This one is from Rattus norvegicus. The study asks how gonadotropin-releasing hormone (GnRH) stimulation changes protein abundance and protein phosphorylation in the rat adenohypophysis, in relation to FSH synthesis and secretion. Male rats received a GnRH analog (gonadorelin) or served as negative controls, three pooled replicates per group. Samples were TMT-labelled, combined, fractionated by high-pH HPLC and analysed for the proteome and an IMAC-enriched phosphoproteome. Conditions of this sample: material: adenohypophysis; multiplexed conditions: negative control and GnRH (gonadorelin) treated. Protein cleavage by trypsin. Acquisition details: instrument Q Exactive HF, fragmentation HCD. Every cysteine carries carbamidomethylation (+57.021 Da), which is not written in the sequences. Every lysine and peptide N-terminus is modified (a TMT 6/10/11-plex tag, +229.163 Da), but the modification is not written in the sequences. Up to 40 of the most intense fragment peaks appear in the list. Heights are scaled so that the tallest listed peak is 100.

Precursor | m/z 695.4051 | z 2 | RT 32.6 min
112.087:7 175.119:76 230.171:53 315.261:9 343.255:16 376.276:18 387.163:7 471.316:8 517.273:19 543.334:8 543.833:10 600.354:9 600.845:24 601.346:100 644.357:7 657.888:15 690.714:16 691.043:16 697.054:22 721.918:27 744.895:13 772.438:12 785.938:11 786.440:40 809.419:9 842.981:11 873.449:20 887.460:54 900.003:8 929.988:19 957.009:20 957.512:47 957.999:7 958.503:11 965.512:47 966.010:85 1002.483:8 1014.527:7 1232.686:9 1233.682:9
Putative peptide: ALELENDK
Probability correct: 55%
Observed mass: 1388.796 Da
Fragment assignments:
ion	m/z
cleaved tag	230.171
y1	376.276
b3	543.334
y6-H2O	958.503
b7	1014.527